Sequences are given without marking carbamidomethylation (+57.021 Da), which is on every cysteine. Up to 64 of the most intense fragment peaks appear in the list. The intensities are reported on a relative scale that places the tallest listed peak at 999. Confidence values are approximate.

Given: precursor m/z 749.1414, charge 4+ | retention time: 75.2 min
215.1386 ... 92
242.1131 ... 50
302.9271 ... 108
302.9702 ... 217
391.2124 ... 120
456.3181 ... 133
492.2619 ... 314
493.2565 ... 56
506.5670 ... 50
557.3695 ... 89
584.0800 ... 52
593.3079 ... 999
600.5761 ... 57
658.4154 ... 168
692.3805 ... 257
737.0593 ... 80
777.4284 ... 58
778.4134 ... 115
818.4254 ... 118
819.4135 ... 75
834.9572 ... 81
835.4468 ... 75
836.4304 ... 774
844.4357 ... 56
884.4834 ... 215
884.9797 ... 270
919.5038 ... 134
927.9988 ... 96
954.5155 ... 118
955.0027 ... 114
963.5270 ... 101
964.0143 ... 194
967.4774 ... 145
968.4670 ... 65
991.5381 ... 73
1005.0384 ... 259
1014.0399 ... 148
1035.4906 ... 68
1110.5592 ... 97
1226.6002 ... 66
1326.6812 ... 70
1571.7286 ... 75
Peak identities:
m/z 215.1386: b2
m/z 456.3181: b4
m/z 557.3695: b5
m/z 658.4154: b6
m/z 778.4134: b14++
m/z 834.9572: b15++
m/z 836.4304: y16-H2O++
m/z 884.4834: b16++
m/z 884.9797: b16++ isotope
m/z 919.5038: b17-NH3++
m/z 927.9988: b17++
m/z 954.5155: b18-H2O++
m/z 955.0027: b18-NH3++
m/z 963.5270: b18++
m/z 967.4774: y9
m/z 1005.0384: b19-H2O++
m/z 1014.0399: b19++
m/z 1226.6002: y12
Best candidate: TLKLTTPTYGDLNHLVSATM[+15.9949]SGVTTSLR [90%]
Elemental formula: C129H217N35O44S
Error: -5.8 ppm
Bond coverage: 10 of 27
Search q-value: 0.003
From protein: Tubulin beta-6 chain (TUBB6, Q9BUF5)
Position in protein: 214-241
Taxon: Homo sapiens
Order taken from the database: T1-L2, K3-L4, P7-H14, M20-R28

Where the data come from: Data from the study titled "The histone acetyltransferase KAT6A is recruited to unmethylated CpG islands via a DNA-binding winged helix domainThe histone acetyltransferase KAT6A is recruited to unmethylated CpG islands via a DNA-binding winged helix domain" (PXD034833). Organism(s): Homo sapiens. Recorded for this sample: strain: HEK293; material: cells; extract: FLAG immunoprecipitation. Cleavage enzyme: trypsin. Instrument used: Q Exactive HF. Fragmentation used: HCD.